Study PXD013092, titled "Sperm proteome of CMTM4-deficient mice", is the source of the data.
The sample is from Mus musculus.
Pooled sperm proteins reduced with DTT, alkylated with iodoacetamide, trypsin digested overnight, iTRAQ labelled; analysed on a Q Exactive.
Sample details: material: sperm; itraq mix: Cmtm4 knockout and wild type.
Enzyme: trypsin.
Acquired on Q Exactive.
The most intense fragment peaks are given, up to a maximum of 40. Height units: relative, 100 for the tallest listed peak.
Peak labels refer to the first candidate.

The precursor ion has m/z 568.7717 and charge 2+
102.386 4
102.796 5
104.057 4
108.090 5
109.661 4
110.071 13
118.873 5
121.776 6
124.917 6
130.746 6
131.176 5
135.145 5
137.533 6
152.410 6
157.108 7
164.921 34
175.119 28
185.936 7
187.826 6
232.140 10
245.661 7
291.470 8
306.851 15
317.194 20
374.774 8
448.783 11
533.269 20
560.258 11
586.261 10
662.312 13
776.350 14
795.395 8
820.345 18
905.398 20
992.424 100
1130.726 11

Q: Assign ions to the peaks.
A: y1 at 175.119, y3 at 317.194, y5 at 533.269, y6 at 662.312, y7 at 776.350, y8 at 905.398, b1 at 232.140, b6 at 820.345, y1-H2O at 157.108, b4-H2O at 586.261, precursor-NH3(2+) at 560.258

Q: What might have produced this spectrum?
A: (+144.10)-SENESEAAR (fairly high)

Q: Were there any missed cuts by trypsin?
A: It has none.

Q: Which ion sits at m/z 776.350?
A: Ion y7 is the peak at m/z 776.350: the last 7 residues (NESEAAR), charge 1+.